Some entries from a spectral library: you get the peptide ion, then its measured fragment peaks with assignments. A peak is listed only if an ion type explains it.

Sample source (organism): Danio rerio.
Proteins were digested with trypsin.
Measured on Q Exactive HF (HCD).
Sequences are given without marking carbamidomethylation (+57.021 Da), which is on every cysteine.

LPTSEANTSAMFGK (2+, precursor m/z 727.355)
BEGIN PEAKS
120.081 [71.32] <immonium F>
129.103 [100.00] <y1-H2O>
147.113 [72.89] <y1>
183.149 [54.07] <a2>
186.125 [30.77] <y2-H2O>
204.135 [35.66] <y2>
211.144 [38.93] <b2>
351.204 [35.17] <y3>
482.246 [38.40] <y4>
670.812 [89.05] <y13^2>
855.408 [61.03] <y8>
926.438 [52.50] <y9>
1142.517 [60.37] <y11>
1243.549 [76.17] <y12>
END PEAKS
Confidence: 0.99

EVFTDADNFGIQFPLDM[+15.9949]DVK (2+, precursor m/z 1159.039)
BEGIN PEAKS
120.081 [21.07] <immonium F>
129.103 [7.22] <y1-H2O>
147.113 [6.44] <y1>
201.124 [15.59] <a2>
221.129 [5.97] <int FT-CO>
229.118 [16.18] <b2>
231.114 [5.11] <int FT-H2O>
246.183 [6.80] <y2>
249.124 [6.05] <int FT>
326.174 [3.96] <int PLD>
346.140 [5.44] <int FTD-H2O>
358.177 [7.58] <b3-H2O>
361.209 [4.81] <y3>
364.153 [6.65] <int FTD>
376.189 [7.70] <b3>
403.148 [3.81] <int TDAD>
435.190 [4.33] <int FTDA>
444.248 [3.30] <y4-CH4SO>
459.224 [5.85] <b4-H2O>
508.244 [18.28] <y4>
559.277 [4.25] <y5-CH4SO>
574.259 [7.24] <b5-H2O>
588.233 [13.39] <int PLDM[+15.9949]D>
592.264 [3.40] <b5>
623.270 [16.82] <y5>
645.295 [7.13] <b6-H2O>
687.307 [5.71] <int PLDM[+15.9949]DV>
769.409 [35.80] <y7-CH4SO>
778.330 [4.84] <b7>
815.407 [6.96] <y7-H2O>
833.410 [100.00] <y7>
875.350 [4.99] <b8-NH3>
916.477 [19.92] <y8-CH4SO>
962.461 [7.30] <y8-H2O>
980.478 [44.28] <y8>
1039.444 [6.81] <b9>
1090.536 [6.18] <y9-H2O>
1091.512 [22.48] <y9-NH3>
1096.468 [3.56] <b10>
1108.537 [19.06] <y9>
1192.529 [4.12] <b11-NH3>
1209.547 [4.06] <b11>
1214.648 [17.70] <y11-CH4SO>
1221.621 [7.75] <y10>
1278.639 [39.73] <y11>
1361.711 [7.53] <y12-CH4SO>
1539.744 [6.46] <y13>
1654.773 [7.22] <y14>
1725.817 [5.97] <y15>
1941.896 [3.58] <y17>
END PEAKS
Confidence: 0.99

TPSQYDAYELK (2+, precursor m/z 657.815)
BEGIN PEAKS
129.102 [32.05] <y1-H2O>
130.087 [21.39] <y1-NH3>
136.076 [19.71] <immonium Y>
147.113 [56.96] <y1>
157.098 [9.04] <int PS-CO>
171.113 [63.18] <a2>
185.093 [16.32] <int PS>
199.109 [53.02] <b2>
216.099 [27.56] <int SQ>
242.187 [6.21] <y2-H2O>
260.197 [48.99] <y2>
286.141 [10.68] <b3>
293.113 [7.61] <int YE>
303.167 [6.54] <y5-H2O^2>
364.150 [7.07] <int AYE>
371.229 [13.45] <y3-H2O>
389.238 [12.14] <y3>
396.187 [7.39] <b4-H2O>
414.198 [13.77] <b4>
479.177 [6.64] <int DAYE>
506.234 [5.47] <y8-H2O^2>
552.301 [12.17] <y4>
577.260 [8.78] <b5>
591.241 [12.72] <int PSQYD>
598.783 [8.90] <y10-NH3^2>
607.293 [84.63] <y10^2>
623.344 [26.58] <y5>
648.817 [11.18] <p-H2O^2>
738.366 [43.80] <y6>
763.333 [9.70] <b7>
901.432 [90.46] <y7>
1012.460 [21.14] <y8-NH3>
1029.495 [33.34] <y8>
1037.404 [8.75] <b9-H2O>
1055.439 [15.12] <b9>
1098.519 [7.78] <y9-H2O>
1116.525 [100.00] <y9>
1168.503 [6.90] <b10>
1213.581 [7.29] <y10>
END PEAKS
Confidence: 0.99

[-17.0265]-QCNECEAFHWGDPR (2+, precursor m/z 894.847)
BEGIN PEAKS
110.072 [2.90] <immonium H>
120.081 [3.05] <immonium F>
175.120 [9.82] <y1>
244.093 [2.25] <int NE>
255.146 [3.17] <y2-NH3>
272.172 [100.00] <y2>
386.113 [3.33] <b3>
496.194 [5.48] <int HWGD>
515.155 [5.85] <b4>
630.300 [5.73] <y5>
767.358 [5.25] <y6>
804.225 [3.25] <b6>
875.264 [3.86] <b7>
914.424 [4.55] <y7>
1131.401 [3.27] <a9>
1159.391 [5.92] <b9>
1517.531 [26.32] <b12>
END PEAKS
Confidence: 0.99

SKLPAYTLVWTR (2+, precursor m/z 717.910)
BEGIN PEAKS
136.076 [5.61] <immonium Y>
159.091 [3.20] <immonium W>
169.098 [4.82] <int PA>
175.119 [3.78] <y1>
198.125 [2.55] <b2-H2O>
211.146 [2.37] <int LP>
216.135 [28.20] <b2>
276.169 [2.70] <y2>
311.209 [18.05] <b3-H2O>
329.218 [26.42] <b3>
553.803 [7.81] <y9^2>
610.352 [3.20] <y10^2>
674.402 [3.84] <y5>
775.443 [12.12] <y6>
938.507 [9.14] <y7>
1009.538 [7.45] <y8>
1106.603 [100.00] <y9>
1219.690 [13.05] <y10>
END PEAKS
Confidence: 0.99